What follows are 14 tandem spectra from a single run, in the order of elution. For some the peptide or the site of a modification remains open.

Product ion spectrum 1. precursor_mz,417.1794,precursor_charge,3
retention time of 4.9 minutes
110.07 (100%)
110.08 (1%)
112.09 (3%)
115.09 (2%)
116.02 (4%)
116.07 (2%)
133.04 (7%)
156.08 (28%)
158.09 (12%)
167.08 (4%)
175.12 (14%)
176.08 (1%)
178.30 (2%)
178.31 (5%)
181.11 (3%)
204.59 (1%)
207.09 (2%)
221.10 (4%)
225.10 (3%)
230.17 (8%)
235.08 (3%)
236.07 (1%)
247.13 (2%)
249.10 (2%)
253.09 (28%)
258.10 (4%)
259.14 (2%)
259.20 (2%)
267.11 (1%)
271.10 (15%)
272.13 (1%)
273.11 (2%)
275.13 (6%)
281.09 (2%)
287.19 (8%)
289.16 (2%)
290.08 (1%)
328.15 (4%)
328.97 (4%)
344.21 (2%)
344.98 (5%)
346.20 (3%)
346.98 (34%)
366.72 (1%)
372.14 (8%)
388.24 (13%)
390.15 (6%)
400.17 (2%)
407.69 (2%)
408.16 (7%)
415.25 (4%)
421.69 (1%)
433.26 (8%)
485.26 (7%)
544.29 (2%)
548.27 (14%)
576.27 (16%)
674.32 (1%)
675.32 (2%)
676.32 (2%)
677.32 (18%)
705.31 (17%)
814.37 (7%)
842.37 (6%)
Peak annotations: 156.08 (y1), 271.10 (y2), 408.16 (y3), 204.59 (y3^2), 273.11 (y4^2), 287.19 (b1), 576.27 (b3), 705.31 (b4), 842.37 (b5), 421.69 (b5^2), 253.09 (y2-H2O), 390.15 (y3-H2O), 259.20 (a1), 388.24 (a2), 548.27 (a3), 677.32 (a4), 814.37 (a5), 247.13 (int HH-CO), 249.10 (int EH-H2O), 267.11 (int EH), 275.13 (int HH), 290.08 (int EC(cam)), 110.07 (imm. H), 133.04 (imm. C(cam)), 230.17 (intact tag)
Candidate sequences: {"(tmt)-GEC(cam)EHHDH": 0.99}

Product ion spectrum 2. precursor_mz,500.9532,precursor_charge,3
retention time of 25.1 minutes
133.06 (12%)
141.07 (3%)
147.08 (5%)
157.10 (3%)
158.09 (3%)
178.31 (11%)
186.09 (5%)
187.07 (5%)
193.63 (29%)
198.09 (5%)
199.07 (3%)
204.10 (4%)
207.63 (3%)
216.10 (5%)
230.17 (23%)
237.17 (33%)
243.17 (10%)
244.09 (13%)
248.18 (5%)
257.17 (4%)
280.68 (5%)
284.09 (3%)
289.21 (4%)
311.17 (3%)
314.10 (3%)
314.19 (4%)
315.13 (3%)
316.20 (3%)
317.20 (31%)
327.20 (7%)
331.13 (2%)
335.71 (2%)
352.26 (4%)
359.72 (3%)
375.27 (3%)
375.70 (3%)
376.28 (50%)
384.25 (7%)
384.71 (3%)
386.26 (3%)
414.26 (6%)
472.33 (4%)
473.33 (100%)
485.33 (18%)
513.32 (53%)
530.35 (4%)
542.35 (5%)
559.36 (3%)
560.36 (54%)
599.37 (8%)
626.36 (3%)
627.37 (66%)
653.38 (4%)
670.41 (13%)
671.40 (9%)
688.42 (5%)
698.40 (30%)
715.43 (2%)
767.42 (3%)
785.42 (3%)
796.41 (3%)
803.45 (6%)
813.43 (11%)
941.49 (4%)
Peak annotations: 376.28 (y1), 473.33 (y2), 237.17 (y2^2), 560.36 (y3), 280.68 (y3^2), 688.42 (y4), 803.45 (y5), 317.20 (b1), 414.26 (b2), 513.32 (b3), 627.37 (b4), 698.40 (b5), 813.43 (b6), 941.49 (b7), 542.35 (y3-H2O), 670.41 (y4-H2O), 671.40 (y4-NH3), 335.71 (y4-H2O^2), 796.41 (b6-NH3), 289.21 (a1), 386.26 (a2), 485.33 (a3), 599.37 (a4), 158.09 (int NA-CO), 186.09 (int NA), 187.07 (int AN(deam)), 198.09 (int QS-H2O), 216.10 (int QS), 244.09 (int N(deam)Q), 311.17 (int PVN), 315.13 (int AN(deam)Q), 331.13 (int N(deam)QS), 230.17 (intact tag)
Candidate sequences: {"(tmt)-SPVNAN(deam)QSPK(tmt)": 0.99}

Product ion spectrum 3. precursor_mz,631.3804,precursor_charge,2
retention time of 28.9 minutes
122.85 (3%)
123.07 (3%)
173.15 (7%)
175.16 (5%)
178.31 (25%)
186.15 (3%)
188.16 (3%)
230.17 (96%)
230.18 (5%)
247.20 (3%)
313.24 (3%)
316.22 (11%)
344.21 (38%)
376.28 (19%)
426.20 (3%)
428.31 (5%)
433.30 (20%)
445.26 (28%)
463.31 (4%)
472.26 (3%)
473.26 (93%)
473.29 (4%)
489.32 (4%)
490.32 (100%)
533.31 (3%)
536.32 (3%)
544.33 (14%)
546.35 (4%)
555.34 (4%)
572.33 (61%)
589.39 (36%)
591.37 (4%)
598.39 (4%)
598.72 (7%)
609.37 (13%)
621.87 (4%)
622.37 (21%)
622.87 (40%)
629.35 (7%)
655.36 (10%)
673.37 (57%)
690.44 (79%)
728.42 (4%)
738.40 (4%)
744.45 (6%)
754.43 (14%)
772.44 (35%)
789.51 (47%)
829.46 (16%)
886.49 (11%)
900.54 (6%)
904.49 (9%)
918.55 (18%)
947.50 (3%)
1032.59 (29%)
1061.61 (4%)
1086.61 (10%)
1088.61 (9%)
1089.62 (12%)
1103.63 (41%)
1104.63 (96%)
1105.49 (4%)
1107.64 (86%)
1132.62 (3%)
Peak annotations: 376.28 (y1), 433.30 (y2), 490.32 (y3), 589.39 (y4), 690.44 (y5), 789.51 (y6), 918.55 (y7), 344.21 (b1), 473.26 (b2), 572.33 (b3), 673.37 (b4), 772.44 (b5), 829.46 (b6), 886.49 (b7), 473.29 (y3-NH3), 900.54 (y7-H2O), 655.36 (b4-H2O), 754.43 (b5-H2O), 316.22 (a1), 445.26 (a2), 544.33 (a3), 744.45 (a5), 622.37 (precursor-H2O^2), 622.87 (precursor-NH3^2), 230.17 (intact tag)
Candidate sequences: {"(tmt)-NEVTVGGK(tmt)": 0.99}

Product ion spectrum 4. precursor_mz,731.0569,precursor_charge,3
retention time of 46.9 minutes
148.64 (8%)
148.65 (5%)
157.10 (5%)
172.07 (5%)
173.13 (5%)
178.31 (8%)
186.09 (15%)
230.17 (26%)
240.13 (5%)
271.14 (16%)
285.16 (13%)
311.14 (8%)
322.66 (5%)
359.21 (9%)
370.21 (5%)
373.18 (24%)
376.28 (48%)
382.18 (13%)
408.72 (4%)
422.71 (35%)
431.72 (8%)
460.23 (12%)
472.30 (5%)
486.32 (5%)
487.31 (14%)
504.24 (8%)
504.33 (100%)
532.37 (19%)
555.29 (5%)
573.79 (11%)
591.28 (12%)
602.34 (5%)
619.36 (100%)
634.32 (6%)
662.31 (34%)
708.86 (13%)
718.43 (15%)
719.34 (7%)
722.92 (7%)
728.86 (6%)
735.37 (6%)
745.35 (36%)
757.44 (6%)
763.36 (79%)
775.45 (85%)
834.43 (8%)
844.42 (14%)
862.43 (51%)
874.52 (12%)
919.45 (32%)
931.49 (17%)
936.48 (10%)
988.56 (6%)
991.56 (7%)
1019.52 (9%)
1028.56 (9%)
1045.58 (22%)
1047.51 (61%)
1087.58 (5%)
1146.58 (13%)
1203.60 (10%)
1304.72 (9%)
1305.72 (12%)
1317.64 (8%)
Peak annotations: 376.28 (y1), 504.33 (y2), 619.36 (y3), 718.43 (y4), 775.45 (y5), 874.52 (y6), 988.56 (y7), 1045.58 (y8), 504.24 (b2), 591.28 (b3), 662.31 (b4), 763.36 (b5), 862.43 (b6), 919.45 (b7), 1047.51 (b8), 1146.58 (b9), 1203.60 (b10), 1317.64 (b11), 486.32 (y2-H2O), 487.31 (y2-NH3), 602.34 (y3-NH3), 1028.56 (y8-NH3), 745.35 (b5-H2O), 844.42 (b6-H2O), 634.32 (a4), 735.37 (a5), 834.43 (a6), 1019.52 (a8), 157.10 (int VG), 172.07 (int GN), 186.09 (int GQ), 271.14 (int VGN), 285.16 (int VGQ), 370.21 (int VGNV), 230.17 (intact tag)
Candidate sequences: {"(tmt)-NC(cam)SATVGQVGNVGVN(deam)QK(tmt)": 0.99}

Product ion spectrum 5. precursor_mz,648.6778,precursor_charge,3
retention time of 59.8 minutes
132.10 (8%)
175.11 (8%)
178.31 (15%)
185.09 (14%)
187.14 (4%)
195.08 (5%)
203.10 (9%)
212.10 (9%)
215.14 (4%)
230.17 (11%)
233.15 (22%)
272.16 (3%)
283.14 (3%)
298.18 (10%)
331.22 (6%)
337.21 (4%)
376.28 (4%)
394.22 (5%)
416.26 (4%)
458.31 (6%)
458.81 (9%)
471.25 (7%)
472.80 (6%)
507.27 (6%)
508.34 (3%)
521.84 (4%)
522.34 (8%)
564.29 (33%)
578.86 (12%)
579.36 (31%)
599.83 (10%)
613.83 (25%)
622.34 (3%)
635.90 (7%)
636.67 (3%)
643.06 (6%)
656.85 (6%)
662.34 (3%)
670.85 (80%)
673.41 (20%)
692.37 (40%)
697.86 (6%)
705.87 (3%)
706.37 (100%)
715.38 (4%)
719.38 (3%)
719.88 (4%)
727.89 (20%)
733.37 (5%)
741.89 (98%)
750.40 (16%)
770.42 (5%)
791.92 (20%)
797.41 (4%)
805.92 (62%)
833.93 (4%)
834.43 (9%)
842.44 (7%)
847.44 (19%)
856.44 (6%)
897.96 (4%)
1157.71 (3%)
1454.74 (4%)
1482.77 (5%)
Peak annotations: 132.10 (y1), 233.15 (y2), 331.22 (b1), 394.22 (b5^2), 507.27 (b7^2), 564.29 (b8^2), 613.83 (b9^2), 670.85 (b10^2), 706.37 (b11^2), 1482.77 (b12), 741.89 (b12^2), 805.92 (b13^2), 856.44 (b14^2), 215.14 (y2-H2O), 770.42 (b5-NH3), 662.34 (b10-NH3^2), 697.86 (b11-NH3^2), 733.37 (b12-NH3^2), 797.41 (b13-NH3^2), 847.44 (b14-H2O^2), 897.96 (b15-H2O^2), 175.11 (int TT-CO), 185.09 (int TT-H2O), 203.10 (int TT), 230.17 (intact tag)
Candidate sequences: {"(tmt)-TWGGRPENVNAAQTTL": 0.99}

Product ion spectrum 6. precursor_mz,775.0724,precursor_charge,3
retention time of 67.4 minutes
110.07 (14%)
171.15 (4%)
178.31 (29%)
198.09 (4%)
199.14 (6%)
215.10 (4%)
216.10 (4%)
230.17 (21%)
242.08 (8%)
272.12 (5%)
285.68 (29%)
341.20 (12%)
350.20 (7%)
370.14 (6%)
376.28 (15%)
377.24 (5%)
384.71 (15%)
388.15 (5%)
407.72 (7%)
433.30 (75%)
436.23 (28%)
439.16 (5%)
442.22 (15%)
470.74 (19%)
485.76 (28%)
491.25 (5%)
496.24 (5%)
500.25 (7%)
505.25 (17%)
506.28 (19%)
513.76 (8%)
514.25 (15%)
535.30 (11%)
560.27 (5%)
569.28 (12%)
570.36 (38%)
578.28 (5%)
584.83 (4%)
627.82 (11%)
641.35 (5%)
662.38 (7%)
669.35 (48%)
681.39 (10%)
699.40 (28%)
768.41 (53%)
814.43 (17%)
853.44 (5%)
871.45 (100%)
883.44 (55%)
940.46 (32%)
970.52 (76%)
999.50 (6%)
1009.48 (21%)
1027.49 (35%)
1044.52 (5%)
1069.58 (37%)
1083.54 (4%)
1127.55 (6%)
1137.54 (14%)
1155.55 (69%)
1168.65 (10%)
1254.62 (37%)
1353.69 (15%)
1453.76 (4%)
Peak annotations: 376.28 (y1), 433.30 (y2), 570.36 (y3), 285.68 (y3^2), 699.40 (y4), 350.20 (y4^2), 814.43 (y5), 407.72 (y5^2), 871.45 (y6), 436.23 (y6^2), 970.52 (y7), 485.76 (y7^2), 1069.58 (y8), 535.30 (y8^2), 1168.65 (y9), 584.83 (y9^2), 377.24 (b1), 506.28 (b2), 669.35 (b3), 768.41 (b4), 883.44 (b5), 940.46 (b6), 1027.49 (b7), 1155.55 (b8), 1254.62 (b9), 1353.69 (b10), 681.39 (y4-H2O), 341.20 (y4-H2O^2), 853.44 (y6-H2O), 1009.48 (b7-H2O), 1137.54 (b8-H2O), 641.35 (a3), 999.50 (a7), 1127.55 (a8), 171.15 (int VV-CO), 198.09 (int SQ-H2O), 199.14 (int VV), 215.10 (int VN(deam)), 216.10 (int SQ), 272.12 (int VN(deam)G), 388.15 (int N(deam)GSQ), 439.16 (int GDEH), 110.07 (imm. H), 230.17 (intact tag)
Candidate sequences: {"(tmt)-FEYVN(deam)GSQVVVGDEHGK(tmt)": 0.99}

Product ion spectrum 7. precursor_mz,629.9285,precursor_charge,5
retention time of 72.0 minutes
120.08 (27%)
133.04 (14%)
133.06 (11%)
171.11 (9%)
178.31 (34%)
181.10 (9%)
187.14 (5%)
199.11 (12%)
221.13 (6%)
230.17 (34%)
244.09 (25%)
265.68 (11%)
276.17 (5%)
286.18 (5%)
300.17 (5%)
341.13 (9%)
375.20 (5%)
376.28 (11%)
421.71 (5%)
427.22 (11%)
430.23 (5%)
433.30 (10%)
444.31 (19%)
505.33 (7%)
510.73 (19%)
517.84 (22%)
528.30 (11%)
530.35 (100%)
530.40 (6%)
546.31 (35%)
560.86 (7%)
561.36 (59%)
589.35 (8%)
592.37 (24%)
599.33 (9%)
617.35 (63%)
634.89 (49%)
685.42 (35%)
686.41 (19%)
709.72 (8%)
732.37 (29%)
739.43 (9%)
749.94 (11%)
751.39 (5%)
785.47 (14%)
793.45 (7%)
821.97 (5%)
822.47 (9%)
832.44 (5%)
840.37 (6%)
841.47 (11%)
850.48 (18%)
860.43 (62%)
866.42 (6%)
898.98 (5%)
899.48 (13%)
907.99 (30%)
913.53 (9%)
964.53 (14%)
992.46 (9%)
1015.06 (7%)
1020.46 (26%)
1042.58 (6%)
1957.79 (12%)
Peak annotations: 376.28 (y1), 433.30 (y2), 530.35 (y3), 265.68 (y3^2), 444.31 (y4^2), 517.84 (y5^2), 561.36 (y6^2), 634.89 (y7^2), 685.42 (y8^2), 749.94 (y9^2), 793.45 (y10^2), 821.97 (y11^2), 850.48 (y12^2), 907.99 (y13^2), 964.53 (y14^2), 1015.06 (y15^2), 546.31 (b4), 617.35 (b5), 732.37 (b6), 860.43 (b7), 1020.46 (b8), 841.47 (y12-H2O^2), 898.98 (y13-H2O^2), 899.48 (y13-NH3^2), 528.30 (b4-H2O), 599.33 (b5-H2O), 589.35 (a5), 832.44 (a7), 992.46 (a8), 171.11 (int PT-CO), 181.10 (int PT-H2O), 199.11 (int PT), 244.09 (int N(deam)Q), 427.22 (int PTID), 505.33 (int FK(tmt)), 592.37 (int SFK(tmt)), 739.43 (int FSFK(tmt)), 120.08 (imm. F), 133.04 (imm. C(cam)), 230.17 (intact tag), 822.47 (y11^2 isotope)
Candidate sequences: {"(tmt)-GTGTAN(deam)QC(cam)PTIDGGSETFSFK(tmt)PGK(tmt)": 0.90}

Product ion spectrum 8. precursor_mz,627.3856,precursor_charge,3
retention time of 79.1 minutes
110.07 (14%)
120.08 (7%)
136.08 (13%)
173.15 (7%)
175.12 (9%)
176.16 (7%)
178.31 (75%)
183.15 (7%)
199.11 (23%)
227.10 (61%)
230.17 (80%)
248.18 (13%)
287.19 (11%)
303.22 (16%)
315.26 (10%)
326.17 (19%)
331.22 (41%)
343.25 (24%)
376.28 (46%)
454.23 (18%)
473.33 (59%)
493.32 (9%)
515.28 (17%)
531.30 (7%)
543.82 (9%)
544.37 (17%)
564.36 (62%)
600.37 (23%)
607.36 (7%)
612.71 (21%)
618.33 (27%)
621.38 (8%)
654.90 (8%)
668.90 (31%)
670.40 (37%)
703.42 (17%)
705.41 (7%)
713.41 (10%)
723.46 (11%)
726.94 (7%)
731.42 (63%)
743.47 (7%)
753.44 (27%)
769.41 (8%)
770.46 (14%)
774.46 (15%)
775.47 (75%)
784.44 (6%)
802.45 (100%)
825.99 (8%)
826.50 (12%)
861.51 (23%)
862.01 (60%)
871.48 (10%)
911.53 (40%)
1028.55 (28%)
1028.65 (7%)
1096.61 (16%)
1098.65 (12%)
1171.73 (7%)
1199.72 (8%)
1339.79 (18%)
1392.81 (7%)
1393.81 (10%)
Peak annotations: -
Candidate sequences: unknown

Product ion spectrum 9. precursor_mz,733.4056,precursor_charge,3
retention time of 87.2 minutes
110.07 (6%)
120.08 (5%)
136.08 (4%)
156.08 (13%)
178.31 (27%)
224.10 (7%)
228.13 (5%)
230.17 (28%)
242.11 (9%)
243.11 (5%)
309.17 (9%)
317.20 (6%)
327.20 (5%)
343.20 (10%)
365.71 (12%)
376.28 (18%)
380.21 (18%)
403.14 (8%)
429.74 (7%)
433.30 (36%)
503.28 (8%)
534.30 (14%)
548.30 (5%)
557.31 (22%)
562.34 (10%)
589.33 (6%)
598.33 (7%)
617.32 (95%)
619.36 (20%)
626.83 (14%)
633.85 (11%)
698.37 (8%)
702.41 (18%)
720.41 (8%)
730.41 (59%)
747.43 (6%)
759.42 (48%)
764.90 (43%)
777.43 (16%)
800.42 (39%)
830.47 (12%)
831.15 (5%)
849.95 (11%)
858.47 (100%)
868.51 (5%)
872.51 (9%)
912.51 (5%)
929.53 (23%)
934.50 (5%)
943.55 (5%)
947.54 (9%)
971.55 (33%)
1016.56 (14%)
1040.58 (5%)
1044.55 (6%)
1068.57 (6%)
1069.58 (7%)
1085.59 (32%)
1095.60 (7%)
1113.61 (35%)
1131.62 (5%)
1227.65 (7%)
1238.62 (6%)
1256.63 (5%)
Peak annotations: -
Candidate sequences: no reliable match

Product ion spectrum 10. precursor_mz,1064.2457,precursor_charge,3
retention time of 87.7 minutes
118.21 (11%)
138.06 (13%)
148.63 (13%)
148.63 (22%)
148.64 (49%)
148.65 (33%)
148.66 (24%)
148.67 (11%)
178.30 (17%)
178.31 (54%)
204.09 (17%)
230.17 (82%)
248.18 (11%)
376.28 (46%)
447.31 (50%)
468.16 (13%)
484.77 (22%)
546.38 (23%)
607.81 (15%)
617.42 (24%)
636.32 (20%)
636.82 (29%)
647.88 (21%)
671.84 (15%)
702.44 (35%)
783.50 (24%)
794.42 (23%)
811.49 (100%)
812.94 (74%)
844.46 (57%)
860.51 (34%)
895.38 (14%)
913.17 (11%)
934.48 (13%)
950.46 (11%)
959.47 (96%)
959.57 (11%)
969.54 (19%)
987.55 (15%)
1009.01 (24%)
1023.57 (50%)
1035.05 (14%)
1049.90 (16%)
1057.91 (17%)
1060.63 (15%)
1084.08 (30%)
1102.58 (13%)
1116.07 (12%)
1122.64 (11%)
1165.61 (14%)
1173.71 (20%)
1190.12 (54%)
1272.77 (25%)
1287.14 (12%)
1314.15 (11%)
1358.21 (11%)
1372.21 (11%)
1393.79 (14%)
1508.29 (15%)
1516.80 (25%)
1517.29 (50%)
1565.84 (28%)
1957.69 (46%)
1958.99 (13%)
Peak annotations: 376.28 (y1), 447.31 (y2), 546.38 (y3), 617.42 (y4), 860.51 (y6), 1165.61 (b18^2), 1372.21 (b22^2), 1057.91 (precursor-H2O^3), 230.17 (intact tag)
Candidate sequences: {"(tmt)-EAFK(tmt)GTFISAGGFTREDGNEAVAK(tmt) via the M+1 peak": 0.90}

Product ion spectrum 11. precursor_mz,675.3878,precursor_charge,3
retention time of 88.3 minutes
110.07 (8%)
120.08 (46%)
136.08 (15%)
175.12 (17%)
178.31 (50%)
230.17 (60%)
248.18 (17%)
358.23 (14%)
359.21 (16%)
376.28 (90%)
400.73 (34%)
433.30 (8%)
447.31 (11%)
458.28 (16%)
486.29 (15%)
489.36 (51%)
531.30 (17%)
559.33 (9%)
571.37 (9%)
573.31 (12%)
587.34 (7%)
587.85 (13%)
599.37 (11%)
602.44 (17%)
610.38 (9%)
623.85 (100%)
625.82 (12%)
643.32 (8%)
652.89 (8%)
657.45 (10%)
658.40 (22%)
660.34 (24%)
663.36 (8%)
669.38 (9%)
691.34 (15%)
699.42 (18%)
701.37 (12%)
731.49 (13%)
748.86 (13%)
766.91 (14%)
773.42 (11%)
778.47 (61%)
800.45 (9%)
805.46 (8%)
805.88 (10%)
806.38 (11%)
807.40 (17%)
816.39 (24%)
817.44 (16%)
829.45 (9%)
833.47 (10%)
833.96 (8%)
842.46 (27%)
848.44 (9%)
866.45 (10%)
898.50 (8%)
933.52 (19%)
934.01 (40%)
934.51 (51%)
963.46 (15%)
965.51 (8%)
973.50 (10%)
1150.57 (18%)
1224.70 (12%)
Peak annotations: -
Candidate sequences: no reliable match

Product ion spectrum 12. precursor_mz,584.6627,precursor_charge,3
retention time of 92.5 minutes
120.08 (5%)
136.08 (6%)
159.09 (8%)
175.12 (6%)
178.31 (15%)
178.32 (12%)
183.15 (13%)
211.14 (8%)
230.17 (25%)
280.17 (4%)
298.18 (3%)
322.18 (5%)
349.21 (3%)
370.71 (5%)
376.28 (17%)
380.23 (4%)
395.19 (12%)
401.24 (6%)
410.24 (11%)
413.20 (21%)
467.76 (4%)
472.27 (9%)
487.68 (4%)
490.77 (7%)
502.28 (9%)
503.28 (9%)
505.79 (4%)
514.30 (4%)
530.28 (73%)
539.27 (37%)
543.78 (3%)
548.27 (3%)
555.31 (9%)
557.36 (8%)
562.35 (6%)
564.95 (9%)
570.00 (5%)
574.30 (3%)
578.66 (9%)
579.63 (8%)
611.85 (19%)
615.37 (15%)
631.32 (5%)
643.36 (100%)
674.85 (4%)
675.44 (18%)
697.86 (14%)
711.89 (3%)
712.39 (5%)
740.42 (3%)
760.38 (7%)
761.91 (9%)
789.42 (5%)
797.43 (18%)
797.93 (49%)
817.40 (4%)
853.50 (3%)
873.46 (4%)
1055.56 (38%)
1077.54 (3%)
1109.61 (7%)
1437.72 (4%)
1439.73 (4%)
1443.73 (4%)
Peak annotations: 376.28 (y1), 562.35 (y2), 675.44 (y3), 1109.61 (y7), 555.31 (y7^2), 611.85 (y8^2), 401.24 (b2), 530.28 (b3), 643.36 (b4), 740.42 (b5), 853.50 (b6), 1077.54 (b8), 502.28 (a3), 615.37 (a4), 578.66 (precursor-H2O^3), 280.17 (int PIS-H2O), 298.18 (int PIS), 548.27 (int PISD(na)L), 159.09 (imm. W), 230.17 (intact tag)
Candidate sequences: {"(tmt)-GNEIPISDLWK(tmt) and a sodium ion in place of a proton (+21.982 Da), position not fixed by the fragments": 0.90}

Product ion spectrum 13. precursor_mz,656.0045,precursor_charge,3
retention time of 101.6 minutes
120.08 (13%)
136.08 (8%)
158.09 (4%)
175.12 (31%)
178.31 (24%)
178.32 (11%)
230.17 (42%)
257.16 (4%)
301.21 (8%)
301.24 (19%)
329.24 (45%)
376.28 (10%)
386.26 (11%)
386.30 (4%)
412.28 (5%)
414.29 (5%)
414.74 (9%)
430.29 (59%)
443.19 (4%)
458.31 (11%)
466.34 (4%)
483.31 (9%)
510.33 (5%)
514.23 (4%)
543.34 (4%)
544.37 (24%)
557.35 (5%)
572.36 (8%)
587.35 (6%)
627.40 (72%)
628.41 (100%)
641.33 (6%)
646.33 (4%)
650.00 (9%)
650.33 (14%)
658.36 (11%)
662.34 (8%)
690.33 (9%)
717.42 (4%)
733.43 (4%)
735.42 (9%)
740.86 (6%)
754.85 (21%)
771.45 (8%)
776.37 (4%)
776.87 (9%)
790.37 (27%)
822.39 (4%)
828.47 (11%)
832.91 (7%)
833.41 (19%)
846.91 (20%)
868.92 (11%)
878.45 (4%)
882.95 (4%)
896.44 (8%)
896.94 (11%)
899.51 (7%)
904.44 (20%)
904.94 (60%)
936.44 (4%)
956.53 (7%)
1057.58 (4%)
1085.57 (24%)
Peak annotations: 175.12 (y1), 458.31 (y4), 587.35 (y5), 776.87 (y13^2), 833.41 (y14^2), 301.21 (b1), 414.29 (b2), 572.36 (b4), 735.42 (b5), 158.09 (y1-NH3), 257.16 (y2-NH3), 822.39 (y7-NH3), 936.44 (y8-NH3), 717.42 (b5-H2O), 386.30 (a2), 544.37 (a4), 650.00 (precursor-H2O^3), 650.33 (precursor-NH3^3), 120.08 (imm. F), 136.08 (imm. Y), 230.17 (intact tag)
Candidate sequences: {"(tmt)-ALASYMFNTEEALVR and a sodium ion in place of a proton (+21.982 Da), position not fixed by the fragments": 0.90}

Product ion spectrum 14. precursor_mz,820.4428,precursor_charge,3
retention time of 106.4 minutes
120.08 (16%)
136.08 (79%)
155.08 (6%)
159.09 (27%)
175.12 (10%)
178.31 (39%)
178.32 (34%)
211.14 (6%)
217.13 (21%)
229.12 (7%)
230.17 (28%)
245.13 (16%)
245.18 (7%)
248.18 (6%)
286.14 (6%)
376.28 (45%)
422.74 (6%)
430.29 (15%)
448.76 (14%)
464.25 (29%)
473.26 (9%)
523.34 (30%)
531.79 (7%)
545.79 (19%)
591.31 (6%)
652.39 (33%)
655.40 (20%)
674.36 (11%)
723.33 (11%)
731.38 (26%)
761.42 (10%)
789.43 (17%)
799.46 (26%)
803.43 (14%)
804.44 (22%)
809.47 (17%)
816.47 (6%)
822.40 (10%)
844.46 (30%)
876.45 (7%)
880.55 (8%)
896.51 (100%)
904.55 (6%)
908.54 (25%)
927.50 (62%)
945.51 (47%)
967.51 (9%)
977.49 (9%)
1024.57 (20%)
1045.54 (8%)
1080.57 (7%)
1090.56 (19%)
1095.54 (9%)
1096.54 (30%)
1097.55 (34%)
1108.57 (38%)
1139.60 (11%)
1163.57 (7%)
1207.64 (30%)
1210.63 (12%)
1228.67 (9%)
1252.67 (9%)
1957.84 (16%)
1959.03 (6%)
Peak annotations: 376.28 (y1), 523.34 (y2), 652.39 (y3), 799.46 (y4), 896.51 (y5), 448.76 (y5^2), 1024.57 (y7), 1139.60 (y8), 1252.67 (y9), 430.29 (b2), 674.36 (b4), 731.38 (b5), 844.46 (b6), 945.51 (b7), 1108.57 (b8), 1207.64 (b9), 927.50 (b7-H2O), 1090.56 (b8-H2O), 816.47 (a6), 1080.57 (a8), 217.13 (int PF-CO), 229.12 (int IN(deam)), 245.13 (int PF), 286.14 (int DGL), 120.08 (imm. F), 136.08 (imm. Y), 230.17 (intact tag)
Candidate sequences: {"(tmt)-LSEDGLTYVIN(deam)GAPFEFK(tmt)": 0.99}

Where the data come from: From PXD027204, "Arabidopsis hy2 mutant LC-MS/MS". This sample is of Arabidopsis thaliana origin. The study asks how the phytochromobilin synthase gene HY2 takes part in the salt stress response of Arabidopsis. Seedlings of wild type (Col-4) and the hy2 mutant were treated with 200 mM NaCl or water (mock) for 5 h. Proteins were compared by TMT6-labelled quantitative proteomics with peptide pre-fractionation. The sample: strain: Col-4; material: seedlings; genotype: wild type; medium: half-strength Murashige and Skoog, 1% sucrose, agar; fraction: 5. Digestion of the proteins employed trypsin. Instrument = Orbitrap Fusion Lumos; fragmentation = HCD.